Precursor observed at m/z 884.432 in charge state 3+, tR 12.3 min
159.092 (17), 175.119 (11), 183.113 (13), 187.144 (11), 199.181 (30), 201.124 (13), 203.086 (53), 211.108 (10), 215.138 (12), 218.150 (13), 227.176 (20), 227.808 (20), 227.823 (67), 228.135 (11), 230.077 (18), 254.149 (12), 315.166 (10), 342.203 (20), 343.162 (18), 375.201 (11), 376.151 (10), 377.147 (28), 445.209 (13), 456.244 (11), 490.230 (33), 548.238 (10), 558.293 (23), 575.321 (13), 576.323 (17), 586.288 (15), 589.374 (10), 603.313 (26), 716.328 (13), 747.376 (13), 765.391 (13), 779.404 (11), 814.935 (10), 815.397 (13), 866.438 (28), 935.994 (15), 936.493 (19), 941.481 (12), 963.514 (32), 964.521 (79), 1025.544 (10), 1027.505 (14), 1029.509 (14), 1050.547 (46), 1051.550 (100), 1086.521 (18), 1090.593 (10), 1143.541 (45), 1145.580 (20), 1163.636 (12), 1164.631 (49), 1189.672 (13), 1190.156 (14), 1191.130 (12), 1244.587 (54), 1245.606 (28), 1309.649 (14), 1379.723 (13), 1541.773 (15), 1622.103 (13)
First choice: LNGDTGRNIFGYVTGGYTFNETVR
Confidence: fairly high
Competing matches: -
Modified residues: none; Explained intensity: 18%; Bonds covered: 10 of 23; Observed mass: 2650.274 Da; Order not fixed by the main ion series: L1-N2, G3-I9, F10-G11, Y12-V13, F19-V23
Peak assignments:
175.119,y1
211.108,b2-NH3
228.135,b2
747.376,y6-H2O
765.391,y6
866.438,y7
941.481,b9
1029.509,y8
1086.521,y9
1143.541,y10
1145.580,b11
1244.587,y11

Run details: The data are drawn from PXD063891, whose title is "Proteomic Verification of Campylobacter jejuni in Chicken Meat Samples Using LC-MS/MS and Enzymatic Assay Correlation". Sampled organism(s): Campylobacter jejuni. Bacterial colonies isolated from retail chicken meat, screened with a chromogenic hippuricase assay for Campylobacter jejuni, were analysed by shotgun proteomics to verify species identity. Isolates with both positive and negative enzymatic results were included. Recorded for this sample: material: bacterial colonies isolated from retail chicken meat; medium: selective agar, microaerobic, 37 °C; extract: whole-cell lysate, in-gel trypsin digest. Protein cleavage by trypsin. Acquisition instrument: Orbitrap Exploris 240.